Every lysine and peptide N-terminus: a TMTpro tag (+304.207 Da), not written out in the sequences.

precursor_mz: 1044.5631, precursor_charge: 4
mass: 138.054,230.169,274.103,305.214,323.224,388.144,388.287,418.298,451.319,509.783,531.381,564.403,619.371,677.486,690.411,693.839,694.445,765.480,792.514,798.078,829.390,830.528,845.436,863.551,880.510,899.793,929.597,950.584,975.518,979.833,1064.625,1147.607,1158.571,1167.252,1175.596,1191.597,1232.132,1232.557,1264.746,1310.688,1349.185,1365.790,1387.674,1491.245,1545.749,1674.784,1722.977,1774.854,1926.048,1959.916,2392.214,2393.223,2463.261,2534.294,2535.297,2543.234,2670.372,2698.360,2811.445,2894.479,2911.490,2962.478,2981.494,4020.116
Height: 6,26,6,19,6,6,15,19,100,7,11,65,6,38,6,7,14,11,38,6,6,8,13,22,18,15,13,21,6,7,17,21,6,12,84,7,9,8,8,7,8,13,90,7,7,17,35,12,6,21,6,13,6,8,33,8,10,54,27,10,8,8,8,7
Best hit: QREEQAEPDGTEVADKAAYLTSLNSADLLK (99%)
PTMs: only the fixed ones | Chemical formula: C162[13C]21H299N41[15N]6O62 | Theoretical neutral mass: 4174.2215 Da | Precursor mass error: +0.4 ppm | Bonds covered: 19 of 29 | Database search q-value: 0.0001 | Protein match: Myosin-4 (Myh4, Q5SX39) | Location: 371-400
What each peak is: 451.319 (y1+), 1387.674 (b9+), 1175.596 (b7+), 564.403 (y2+), 792.514 (y4+), 677.486 (y3+), 863.551 (y5+), 950.584 (y6+), 1147.607 (a7+), 1959.916 (b15+), 305.214 (intact tag), 1064.625 (y7+), 1674.784 (b12+), 899.793 (b19+++), 845.436 (b18+++), 1365.790 (y10+), 2393.223 (b16+ 13C), 2894.479 (b21-NH3+), 1232.132 (b17++), 1349.185 (b19++), 2534.294 (b18+), 1264.746 (y9+), 2981.494 (b22-NH3+), 2911.490 (b21+), 1491.245 (b22-NH3++), 1545.749 (b11+), 274.103 (int. DGT), 388.144 (int. NSAD), 829.390 (b12-NH3++), 1158.571 (b7-NH3+), 2392.214 (b16+), 690.411 (int. ADKA), 619.371 (int. ADK), 975.518 (b5+), 2463.261 (b17+), 798.078 (b16+++)

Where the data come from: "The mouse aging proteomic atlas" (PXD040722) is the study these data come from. Species sampled: Mus musculus. Conditions of this sample: strain: C57BL/6J; genotype: wild type; mixed in run: ages 6, 15, 24 and 30 months. The enzyme used for digestion was trypsin. Data were collected on Orbitrap Fusion Lumos.